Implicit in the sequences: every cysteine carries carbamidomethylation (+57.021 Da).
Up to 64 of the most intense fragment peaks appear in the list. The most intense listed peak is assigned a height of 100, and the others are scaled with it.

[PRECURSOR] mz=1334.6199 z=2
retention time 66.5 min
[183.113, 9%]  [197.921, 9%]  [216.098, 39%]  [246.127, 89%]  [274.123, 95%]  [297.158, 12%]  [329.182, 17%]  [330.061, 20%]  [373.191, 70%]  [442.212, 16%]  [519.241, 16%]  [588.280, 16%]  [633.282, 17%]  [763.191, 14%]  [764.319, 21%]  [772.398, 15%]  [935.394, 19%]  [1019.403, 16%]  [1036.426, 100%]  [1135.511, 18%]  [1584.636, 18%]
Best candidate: CIVSQLAFADGEEIVTGNMNNEEK - 0.90
Modifications: only the fixed ones | Formula: C111H178N30O42S2 | Precursor error: +3.6 ppm | Intensity explained: 87% | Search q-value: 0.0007 | Residues whose order the peaks leave open: C1-I2, S4-Q5, L6-A7, F8-I14, G17-N18, N21-K24
Peaks accounted for:
[183.113, 9%][n/a]  [197.921, 9%][n/a]  [216.098, 39%][int SQ]  [246.127, 89%][a2]  [274.123, 95%][b2]  [297.158, 12%][n/a]  [329.182, 17%][int SQL]  [330.061, 20%][n/a]  [373.191, 70%][b3]  [442.212, 16%][b4-H2O]  [519.241, 16%][y4]  [588.280, 16%][b5]  [633.282, 17%][y5]  [763.191, 14%][n/a]  [764.319, 21%][y6]  [772.398, 15%][b7]  [935.394, 19%][y8]  [1019.403, 16%][y9-NH3]  [1036.426, 100%][y9]  [1135.511, 18%][y10]  [1584.636, 18%][n/a]

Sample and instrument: Material from Klebsiella pneumoniae was analysed. Recorded for this sample: extract: phosphopeptide enrichment. Proteins were proteolysed with trypsin. MS instrument: TripleTOF 5600.